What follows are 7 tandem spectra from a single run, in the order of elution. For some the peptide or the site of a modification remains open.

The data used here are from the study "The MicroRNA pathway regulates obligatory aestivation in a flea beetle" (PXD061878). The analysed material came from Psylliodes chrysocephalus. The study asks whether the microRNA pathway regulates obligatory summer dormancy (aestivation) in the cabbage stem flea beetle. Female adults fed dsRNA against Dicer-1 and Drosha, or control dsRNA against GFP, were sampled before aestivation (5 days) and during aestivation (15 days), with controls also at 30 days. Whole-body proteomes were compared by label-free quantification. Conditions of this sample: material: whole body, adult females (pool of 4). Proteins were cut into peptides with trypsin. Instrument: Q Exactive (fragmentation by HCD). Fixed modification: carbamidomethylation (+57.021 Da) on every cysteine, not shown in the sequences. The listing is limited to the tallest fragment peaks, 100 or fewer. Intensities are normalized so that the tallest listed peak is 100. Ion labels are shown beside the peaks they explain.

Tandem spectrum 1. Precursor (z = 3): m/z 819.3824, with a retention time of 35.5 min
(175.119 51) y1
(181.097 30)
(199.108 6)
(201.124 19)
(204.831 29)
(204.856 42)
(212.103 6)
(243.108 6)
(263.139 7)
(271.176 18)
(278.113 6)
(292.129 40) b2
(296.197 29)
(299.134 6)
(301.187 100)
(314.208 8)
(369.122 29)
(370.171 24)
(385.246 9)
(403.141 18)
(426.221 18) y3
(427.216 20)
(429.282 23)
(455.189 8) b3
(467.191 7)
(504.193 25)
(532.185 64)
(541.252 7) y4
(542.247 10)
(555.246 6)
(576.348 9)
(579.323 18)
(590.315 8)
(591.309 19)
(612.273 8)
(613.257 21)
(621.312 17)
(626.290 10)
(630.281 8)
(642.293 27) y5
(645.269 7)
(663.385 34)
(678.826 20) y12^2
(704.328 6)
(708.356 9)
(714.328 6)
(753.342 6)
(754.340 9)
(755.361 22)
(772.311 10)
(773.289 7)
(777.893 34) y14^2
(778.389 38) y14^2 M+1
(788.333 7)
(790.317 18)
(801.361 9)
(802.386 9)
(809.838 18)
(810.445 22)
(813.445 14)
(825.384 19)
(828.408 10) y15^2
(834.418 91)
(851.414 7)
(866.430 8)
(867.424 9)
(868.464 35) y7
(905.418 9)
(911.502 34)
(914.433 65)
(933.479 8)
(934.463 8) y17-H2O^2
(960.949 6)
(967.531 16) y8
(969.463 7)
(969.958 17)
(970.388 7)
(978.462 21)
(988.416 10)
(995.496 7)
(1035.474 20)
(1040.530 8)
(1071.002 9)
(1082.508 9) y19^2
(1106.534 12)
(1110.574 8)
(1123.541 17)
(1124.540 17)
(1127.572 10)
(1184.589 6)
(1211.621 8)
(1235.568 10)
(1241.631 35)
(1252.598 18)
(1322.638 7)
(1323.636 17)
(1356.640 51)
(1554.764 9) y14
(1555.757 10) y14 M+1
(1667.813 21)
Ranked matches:
* YQYN[+0.9840]ETTPTGTCAVLITDHNR via the M+1 peak	50%
* YQYNETTPTGTCAVLITDHNR via the M+2 peak	35%
Protein's organism: Psylliodes chrysocephalus

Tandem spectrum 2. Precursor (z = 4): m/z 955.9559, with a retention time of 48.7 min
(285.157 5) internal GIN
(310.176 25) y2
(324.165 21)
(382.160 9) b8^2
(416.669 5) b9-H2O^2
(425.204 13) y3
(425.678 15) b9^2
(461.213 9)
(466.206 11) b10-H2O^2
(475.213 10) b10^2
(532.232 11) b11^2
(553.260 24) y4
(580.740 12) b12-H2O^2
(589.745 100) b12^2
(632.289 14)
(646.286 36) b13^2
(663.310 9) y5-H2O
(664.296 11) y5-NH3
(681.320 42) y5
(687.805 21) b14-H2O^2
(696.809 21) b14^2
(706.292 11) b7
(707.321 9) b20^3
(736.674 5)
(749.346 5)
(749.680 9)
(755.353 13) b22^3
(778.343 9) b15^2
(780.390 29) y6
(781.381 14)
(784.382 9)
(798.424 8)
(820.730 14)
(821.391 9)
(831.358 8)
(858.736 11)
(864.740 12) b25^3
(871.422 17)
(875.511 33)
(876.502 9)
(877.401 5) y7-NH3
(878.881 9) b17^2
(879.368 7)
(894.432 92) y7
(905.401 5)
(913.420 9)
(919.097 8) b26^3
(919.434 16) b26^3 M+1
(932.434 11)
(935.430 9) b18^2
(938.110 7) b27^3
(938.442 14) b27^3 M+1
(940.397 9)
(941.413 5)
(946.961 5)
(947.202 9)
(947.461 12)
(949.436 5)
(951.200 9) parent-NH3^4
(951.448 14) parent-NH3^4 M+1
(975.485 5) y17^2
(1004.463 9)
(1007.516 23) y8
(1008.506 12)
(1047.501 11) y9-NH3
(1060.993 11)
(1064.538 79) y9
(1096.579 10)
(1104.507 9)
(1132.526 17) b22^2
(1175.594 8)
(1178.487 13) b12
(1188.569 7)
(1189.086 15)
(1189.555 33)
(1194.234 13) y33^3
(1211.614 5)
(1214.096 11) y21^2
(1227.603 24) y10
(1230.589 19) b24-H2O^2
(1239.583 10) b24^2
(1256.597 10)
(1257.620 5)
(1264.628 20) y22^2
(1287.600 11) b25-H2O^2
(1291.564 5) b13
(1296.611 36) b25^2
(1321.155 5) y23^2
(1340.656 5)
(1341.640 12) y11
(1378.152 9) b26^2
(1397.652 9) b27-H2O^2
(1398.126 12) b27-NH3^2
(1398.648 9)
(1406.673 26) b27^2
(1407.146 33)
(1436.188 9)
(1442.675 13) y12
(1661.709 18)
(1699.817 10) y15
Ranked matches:
* THSDAGHGSVNDITYSNIHLSGITNYGINVQQDYK via the M+2 peak	98%
Formula: C164H248N48O58 | Share of listed intensity explained: 68%

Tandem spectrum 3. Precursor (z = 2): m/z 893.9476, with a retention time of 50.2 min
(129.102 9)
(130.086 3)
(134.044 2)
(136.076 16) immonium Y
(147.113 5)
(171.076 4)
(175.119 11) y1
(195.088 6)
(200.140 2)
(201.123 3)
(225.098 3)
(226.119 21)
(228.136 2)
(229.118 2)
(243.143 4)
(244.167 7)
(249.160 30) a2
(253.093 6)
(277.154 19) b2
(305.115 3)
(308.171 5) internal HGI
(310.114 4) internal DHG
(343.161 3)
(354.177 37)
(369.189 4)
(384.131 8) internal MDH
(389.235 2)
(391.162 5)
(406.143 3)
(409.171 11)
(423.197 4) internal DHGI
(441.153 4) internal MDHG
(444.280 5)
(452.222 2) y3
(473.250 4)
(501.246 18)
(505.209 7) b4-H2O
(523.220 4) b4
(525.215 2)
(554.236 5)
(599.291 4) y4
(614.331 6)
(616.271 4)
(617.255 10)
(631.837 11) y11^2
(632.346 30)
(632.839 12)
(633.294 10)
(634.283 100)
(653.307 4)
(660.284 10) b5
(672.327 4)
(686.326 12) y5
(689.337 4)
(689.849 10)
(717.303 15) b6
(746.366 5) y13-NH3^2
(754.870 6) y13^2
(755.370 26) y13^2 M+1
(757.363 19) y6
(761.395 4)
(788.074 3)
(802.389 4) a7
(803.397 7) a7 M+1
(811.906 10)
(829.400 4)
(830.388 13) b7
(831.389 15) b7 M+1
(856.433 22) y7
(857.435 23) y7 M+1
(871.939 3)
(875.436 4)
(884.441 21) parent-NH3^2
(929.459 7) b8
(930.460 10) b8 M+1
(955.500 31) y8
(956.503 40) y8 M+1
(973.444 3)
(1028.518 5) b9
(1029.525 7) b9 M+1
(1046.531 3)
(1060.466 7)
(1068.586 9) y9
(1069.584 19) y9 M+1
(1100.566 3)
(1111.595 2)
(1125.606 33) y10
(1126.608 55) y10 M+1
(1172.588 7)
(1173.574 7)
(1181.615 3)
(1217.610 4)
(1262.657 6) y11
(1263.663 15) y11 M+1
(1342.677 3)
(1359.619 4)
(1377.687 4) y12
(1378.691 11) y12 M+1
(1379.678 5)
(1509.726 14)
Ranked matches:
* YIMDHGIVVASFNYR via the M+2 peak	99%
Formula: C82H121N21O22S | Share of listed intensity explained: 55% | Protein's organism: Psylliodes chrysocephalus

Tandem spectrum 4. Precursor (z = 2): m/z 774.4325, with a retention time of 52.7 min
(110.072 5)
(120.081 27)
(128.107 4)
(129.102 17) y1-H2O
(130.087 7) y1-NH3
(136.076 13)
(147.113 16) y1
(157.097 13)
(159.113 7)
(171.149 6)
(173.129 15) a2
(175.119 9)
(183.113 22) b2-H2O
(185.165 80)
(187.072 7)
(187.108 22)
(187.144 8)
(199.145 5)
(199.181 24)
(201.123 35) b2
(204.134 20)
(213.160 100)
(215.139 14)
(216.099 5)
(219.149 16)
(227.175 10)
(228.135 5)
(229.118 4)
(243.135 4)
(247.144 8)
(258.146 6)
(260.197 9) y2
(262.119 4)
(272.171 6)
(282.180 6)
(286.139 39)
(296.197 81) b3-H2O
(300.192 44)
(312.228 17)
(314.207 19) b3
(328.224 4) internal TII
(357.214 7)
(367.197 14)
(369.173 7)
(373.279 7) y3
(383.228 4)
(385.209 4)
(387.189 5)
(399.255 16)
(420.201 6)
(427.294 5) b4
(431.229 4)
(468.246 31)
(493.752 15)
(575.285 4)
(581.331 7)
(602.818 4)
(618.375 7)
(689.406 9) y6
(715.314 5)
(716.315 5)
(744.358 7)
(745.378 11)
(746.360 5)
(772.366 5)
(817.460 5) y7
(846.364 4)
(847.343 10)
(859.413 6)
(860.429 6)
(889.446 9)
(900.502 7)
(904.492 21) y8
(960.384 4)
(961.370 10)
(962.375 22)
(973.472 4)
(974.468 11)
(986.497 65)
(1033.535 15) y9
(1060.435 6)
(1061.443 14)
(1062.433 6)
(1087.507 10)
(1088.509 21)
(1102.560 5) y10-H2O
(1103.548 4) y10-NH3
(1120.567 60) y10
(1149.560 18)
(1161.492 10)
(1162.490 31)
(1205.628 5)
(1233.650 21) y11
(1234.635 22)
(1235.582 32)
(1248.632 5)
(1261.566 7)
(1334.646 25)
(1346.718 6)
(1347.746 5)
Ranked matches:
* VTIISESQANMLLK via the M+1 peak	99%
Formula: C67H119N17O22S | Share of listed intensity explained: 26% | Protein's organism: Psylliodes chrysocephalus

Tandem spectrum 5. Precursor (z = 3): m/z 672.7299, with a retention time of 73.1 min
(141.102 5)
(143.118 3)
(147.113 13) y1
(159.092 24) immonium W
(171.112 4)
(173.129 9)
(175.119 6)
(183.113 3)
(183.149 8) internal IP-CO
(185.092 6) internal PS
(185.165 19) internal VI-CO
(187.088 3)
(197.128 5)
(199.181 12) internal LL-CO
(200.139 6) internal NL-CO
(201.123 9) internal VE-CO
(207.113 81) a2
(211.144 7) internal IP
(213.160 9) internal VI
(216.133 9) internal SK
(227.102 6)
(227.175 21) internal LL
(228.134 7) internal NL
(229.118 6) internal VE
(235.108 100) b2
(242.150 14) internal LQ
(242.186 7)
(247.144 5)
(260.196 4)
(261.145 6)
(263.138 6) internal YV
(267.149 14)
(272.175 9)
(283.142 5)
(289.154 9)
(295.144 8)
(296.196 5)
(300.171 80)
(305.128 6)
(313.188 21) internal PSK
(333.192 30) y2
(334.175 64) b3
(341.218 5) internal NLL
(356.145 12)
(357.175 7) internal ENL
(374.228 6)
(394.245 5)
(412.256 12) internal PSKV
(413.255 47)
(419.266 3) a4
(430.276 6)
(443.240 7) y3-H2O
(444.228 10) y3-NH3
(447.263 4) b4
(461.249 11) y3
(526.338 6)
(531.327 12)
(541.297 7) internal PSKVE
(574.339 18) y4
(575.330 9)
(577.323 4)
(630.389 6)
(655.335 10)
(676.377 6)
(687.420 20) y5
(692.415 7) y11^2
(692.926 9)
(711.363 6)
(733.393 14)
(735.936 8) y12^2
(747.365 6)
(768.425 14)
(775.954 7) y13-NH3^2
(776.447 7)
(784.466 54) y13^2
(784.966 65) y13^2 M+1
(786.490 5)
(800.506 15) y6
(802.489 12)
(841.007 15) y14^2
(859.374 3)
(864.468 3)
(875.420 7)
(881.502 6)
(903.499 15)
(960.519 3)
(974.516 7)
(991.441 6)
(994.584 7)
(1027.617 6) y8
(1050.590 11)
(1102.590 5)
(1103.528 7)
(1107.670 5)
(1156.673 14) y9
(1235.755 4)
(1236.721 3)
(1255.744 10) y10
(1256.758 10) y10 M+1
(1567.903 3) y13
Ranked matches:
* AYVIPSKVENLLLLQWK via the M+2 peak	99%
Formula: C97H156N22O24 | Share of listed intensity explained: 62% | Protein's organism: Psylliodes chrysocephalus

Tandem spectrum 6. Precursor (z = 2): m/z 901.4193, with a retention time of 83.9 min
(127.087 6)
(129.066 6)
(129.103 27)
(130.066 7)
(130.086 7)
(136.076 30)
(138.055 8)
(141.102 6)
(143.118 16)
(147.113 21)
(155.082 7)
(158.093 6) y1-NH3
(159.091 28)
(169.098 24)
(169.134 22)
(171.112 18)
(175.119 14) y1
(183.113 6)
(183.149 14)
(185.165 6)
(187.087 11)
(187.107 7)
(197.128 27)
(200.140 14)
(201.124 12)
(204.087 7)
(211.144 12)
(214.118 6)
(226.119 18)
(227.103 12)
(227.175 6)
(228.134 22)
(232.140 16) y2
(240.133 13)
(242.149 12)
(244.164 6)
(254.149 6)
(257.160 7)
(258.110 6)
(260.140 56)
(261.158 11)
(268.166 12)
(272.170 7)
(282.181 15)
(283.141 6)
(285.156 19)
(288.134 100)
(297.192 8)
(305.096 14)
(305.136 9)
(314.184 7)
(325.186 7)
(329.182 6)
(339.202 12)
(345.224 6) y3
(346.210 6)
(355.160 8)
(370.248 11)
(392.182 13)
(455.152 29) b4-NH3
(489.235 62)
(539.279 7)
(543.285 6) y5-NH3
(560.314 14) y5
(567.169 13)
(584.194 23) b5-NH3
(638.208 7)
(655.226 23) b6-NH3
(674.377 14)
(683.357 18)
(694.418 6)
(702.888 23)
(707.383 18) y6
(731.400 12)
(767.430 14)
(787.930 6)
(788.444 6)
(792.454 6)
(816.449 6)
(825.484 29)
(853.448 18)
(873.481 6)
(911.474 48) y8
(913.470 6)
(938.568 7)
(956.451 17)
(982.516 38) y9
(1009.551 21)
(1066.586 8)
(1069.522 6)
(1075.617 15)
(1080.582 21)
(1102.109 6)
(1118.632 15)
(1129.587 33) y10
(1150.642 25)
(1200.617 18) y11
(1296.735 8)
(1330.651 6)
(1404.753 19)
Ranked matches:
* QNNDEAFAGFFSQIGR via the M+1 peak	98%
Formula: C79H113N23O26 | Share of listed intensity explained: 19% | Protein's organism: Psylliodes chrysocephalus

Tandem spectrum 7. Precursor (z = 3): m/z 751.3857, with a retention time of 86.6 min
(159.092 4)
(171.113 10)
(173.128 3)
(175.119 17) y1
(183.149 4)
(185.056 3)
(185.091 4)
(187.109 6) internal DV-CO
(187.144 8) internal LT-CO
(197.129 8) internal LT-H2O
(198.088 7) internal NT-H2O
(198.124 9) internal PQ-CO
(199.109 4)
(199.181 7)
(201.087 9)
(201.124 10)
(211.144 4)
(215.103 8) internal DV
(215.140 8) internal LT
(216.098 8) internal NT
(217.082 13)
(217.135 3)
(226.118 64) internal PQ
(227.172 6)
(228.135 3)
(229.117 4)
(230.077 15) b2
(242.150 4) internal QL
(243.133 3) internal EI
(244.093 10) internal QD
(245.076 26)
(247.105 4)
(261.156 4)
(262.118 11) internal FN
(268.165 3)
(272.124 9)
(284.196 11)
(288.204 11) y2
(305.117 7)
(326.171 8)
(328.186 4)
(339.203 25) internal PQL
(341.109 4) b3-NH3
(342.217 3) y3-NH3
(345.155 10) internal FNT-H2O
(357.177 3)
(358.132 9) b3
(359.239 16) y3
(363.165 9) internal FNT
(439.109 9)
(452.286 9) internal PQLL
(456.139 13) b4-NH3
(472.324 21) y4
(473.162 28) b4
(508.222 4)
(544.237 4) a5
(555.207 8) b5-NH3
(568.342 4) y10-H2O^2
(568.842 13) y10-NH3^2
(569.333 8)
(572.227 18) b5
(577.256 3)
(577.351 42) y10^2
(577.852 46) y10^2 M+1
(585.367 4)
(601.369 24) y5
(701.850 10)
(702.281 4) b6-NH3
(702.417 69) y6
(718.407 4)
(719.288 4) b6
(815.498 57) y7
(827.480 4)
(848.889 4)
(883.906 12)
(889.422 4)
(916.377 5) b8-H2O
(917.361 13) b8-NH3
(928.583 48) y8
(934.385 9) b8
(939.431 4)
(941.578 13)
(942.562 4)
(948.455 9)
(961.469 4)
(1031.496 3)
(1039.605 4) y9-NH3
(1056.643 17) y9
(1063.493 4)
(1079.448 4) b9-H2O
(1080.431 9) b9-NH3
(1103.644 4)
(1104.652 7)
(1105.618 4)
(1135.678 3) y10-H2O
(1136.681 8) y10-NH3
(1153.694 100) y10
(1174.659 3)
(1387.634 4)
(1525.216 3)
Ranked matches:
* DNQDVFNTYPQLLTEIALR via the M+2 peak	99%
Formula: C100H156N26O33 | Share of listed intensity explained: 74% | Protein's organism: Psylliodes chrysocephalus